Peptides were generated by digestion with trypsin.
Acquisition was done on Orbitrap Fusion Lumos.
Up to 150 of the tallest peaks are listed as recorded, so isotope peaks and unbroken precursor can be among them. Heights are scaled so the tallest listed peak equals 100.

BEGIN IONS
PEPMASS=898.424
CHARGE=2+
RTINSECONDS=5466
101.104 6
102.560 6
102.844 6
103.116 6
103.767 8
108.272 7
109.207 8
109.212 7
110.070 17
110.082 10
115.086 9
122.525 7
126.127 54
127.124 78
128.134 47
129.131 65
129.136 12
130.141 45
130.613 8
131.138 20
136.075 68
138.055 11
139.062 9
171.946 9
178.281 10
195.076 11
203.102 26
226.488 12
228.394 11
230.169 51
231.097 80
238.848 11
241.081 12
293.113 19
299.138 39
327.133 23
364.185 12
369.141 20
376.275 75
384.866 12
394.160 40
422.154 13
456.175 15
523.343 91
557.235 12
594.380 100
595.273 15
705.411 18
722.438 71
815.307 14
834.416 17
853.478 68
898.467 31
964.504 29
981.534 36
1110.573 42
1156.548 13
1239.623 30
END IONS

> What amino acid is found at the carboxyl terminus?
Lysine, K.

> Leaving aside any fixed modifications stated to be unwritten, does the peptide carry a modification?
Yes, record a TMT 6/10/11-plex tag on K12.

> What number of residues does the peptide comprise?
It has 12 residues.

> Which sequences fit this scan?
* TEYYEEQMQAFK[TMT6plex], probability 99%

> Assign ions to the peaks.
{"126.13": "reporter", "127.12": "reporter", "128.13": "reporter", "129.13": "reporter", "129.14": "reporter", "130.14": "reporter", "131.14": "reporter", "136.08": "imm. Y", "203.10": "a2", "230.17": "intact tag", "231.10": "b2", "293.11": "int(EY)", "299.14": "int(YY-CO)", "327.13": "int(YY)", "376.28": "y1", "394.16": "b3", "422.15": "int(YEE)", "456.18": "int(EYY)", "523.34": "y2", "594.38": "y3", "705.41": "y4-NH3", "722.44": "y4", "815.31": "b6", "853.48": "y5", "964.50": "y6-NH3", "981.53": "y6", "1110.57": "y7", "1239.62": "y8"}

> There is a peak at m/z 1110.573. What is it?
m/z 1110.573 is due to y7, that is, the last 7 residues (EQMQAFK), charge 1+.

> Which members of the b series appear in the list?
b2, b3 and b6.